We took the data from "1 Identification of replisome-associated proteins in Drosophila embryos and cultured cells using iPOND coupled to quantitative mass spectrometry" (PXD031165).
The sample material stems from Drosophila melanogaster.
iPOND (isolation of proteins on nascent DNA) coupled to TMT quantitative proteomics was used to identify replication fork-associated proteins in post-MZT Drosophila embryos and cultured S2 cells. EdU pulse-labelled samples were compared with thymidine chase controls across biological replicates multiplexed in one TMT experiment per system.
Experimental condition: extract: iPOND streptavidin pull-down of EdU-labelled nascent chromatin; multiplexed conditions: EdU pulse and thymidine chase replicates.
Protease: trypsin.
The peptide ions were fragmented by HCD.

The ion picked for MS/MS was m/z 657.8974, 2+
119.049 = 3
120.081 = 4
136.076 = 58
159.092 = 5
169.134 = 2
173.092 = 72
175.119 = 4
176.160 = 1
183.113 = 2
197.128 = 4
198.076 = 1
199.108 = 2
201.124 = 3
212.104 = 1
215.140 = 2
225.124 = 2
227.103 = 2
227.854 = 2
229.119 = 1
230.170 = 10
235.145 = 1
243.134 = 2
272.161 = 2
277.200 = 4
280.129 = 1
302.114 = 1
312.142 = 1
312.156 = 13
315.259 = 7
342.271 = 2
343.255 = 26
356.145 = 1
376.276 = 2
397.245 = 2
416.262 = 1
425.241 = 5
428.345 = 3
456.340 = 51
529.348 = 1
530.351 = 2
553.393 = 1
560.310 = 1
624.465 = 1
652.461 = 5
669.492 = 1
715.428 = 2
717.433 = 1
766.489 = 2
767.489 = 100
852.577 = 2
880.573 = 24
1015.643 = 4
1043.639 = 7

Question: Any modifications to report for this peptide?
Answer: Yes: a TMT 6/10/11-plex tag on the N-terminus.

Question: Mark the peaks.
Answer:
| m/z | ion |
|---|---|
| 173.092 | y2+ +PG |
| 272.161 | y3+ +V |
| 343.255 | b1+ +(+229.16)-I |
| 456.340 | b2+ +I |
| 553.393 | b3+ +P |
| 652.461 | b4+ +V |
| 767.489 | b5+ +D |
| 880.573 | b6+ +I |
| 1043.639 | b7+ +Y |
| 315.259 | a1+ |
| 428.345 | a2+ |
| 624.465 | a4+ |
| 852.577 | a6+ |
| 1015.643 | a7+ |
| 169.134 | internal PV-CO |
| 197.128 | internal PV |
| 201.124 | internal DI-CO |
| 229.119 | internal DI |
| 312.156 | internal PVD |
| 425.241 | internal IPVD |
| 136.076 | immonium Y |
| 230.170 | whole tag |

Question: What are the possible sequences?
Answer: (+229.16)-IIPVDIYVPG (confidence 0.99)